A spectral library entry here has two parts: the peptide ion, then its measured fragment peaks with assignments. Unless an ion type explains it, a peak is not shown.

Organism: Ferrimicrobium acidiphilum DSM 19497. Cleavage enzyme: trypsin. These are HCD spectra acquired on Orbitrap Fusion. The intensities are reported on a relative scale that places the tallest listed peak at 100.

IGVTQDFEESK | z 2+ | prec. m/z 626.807
171.1125 (18) b2
234.1460 (13) y2
492.2235 (15) y4
617.8085 (19) prec-H2O++
618.3002 (15) prec-NH3++
639.2970 (11) y5
754.3236 (33) y6
882.3907 (29) y7
983.4373 (100) y8
1139.5225 (61) y10
Probability: 99%

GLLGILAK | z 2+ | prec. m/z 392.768
86.0963 (74) imm. L/I
129.1019 (8) y1-H2O
130.0864 (4) y1-NH3
143.1178 (100) a2
147.1128 (13) y1
171.1127 (25) b2
200.1396 (3) y2-H2O
218.1502 (24) y2
227.1752 (3) internal LL
284.1977 (36) b3
331.2350 (27) y3
355.2345 (16) internal GILA
397.2850 (4) internal LLGI
444.3185 (9) y4
501.3409 (51) y5
614.4262 (46) y6
Probability: 99%

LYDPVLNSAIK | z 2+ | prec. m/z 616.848
129.1017 (3) y1-H2O
130.0865 (2) y1-NH3
136.0753 (28) imm. Y
147.1124 (6) y1
159.0762 (3) internal SA
169.1335 (5) internal PV-CO
185.0913 (3) internal DP-CO
197.1284 (4) internal PV
213.0868 (5) internal DP
249.1596 (56) a2
277.1546 (16) b2
279.0977 (5) internal YD
310.2131 (2) internal PVL
312.1548 (4) internal DPV
386.2038 (3) internal LNSA
392.1819 (18) b3
418.2655 (4) y4
421.2609 (29) y8++
424.2538 (2) internal PVLN
425.2422 (3) internal DPVL
478.7759 (5) y9++
532.3099 (12) y5
582.3205 (4) internal PVLNSA
645.3938 (27) y6
744.4634 (11) y7
841.5144 (100) y8
938.5280 (3) y9-H2O
956.5405 (75) y9
1119.6011 (12) y10
Probability: 99%

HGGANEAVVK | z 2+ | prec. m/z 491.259
110.0711 (72) imm. H
129.1022 (23) y1-H2O
130.0863 (21) y1-NH3
147.1126 (56) y1
195.0877 (23) b2
246.1825 (39) y2
319.1411 (18) b7++
482.2581 (27) prec-H2O++
566.2312 (28) b6
637.2722 (91) b7
708.3453 (22) a8
736.3373 (100) b8
835.4080 (33) b9
844.4531 (76) y9
Probability: 99%

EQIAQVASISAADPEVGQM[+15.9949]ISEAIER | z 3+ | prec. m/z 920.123
175.1190 (10) y1
199.1067 (7) internal PE-CO
227.1030 (20) internal PE
258.1094 (19) b2
304.1620 (10) y2
313.1867 (8) internal QIA
326.1730 (7) internal PEV
345.1406 (10) internal SAAD
353.1844 (8) b3-H2O
371.1920 (9) b3
417.2455 (9) y3
424.2178 (12) b4-H2O
488.2835 (19) y4
511.2496 (7) internal PEVGQ
616.3068 (9) y11-NH3++
617.3289 (11) y5
624.8188 (16) y11++
651.3456 (20) b6-H2O
669.3557 (15) b6
704.3611 (42) y6
705.8634 (9) y13-CH4SO++
706.3699 (12) y13-CH4SO++ isotope
722.3844 (11) b7-H2O
737.8668 (100) y13++
740.3970 (21) b7
809.4171 (9) b8-H2O
817.4456 (28) y7
827.4312 (17) b8
922.5033 (25) b9-H2O
923.4868 (17) b9-NH3
940.5084 (18) b9
964.4835 (27) y8
1027.5432 (10) b10
1085.5568 (23) y10-CH4SO
1149.5610 (100) y10
1248.6207 (26) y11
1284.6356 (23) b13
1410.7191 (12) y13-CH4SO
1474.7273 (54) y13
1589.7528 (15) y14
Probability: 99%

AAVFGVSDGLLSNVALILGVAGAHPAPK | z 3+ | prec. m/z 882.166
242.1498 (24) b3
412.2553 (15) y4
418.2438 (9) a5
446.2415 (23) b5
517.3169 (19) a6
545.3090 (15) b6
677.3763 (17) y7
748.4091 (22) y8
807.9802 (14) y17++
808.4745 (26) y17++ isotope
864.5238 (12) y18++
904.5010 (43) y10
949.5624 (17) y20++
1017.5853 (34) y11
1050.5950 (44) y22++
1051.1013 (100) y22++ isotope
1120.1456 (9) y24-NH3++
1128.6481 (22) y24++
1130.6677 (22) y12
1202.1852 (14) y25++
1243.7448 (15) y13
1314.7808 (24) y14
1614.9175 (9) y17
Probability: 99%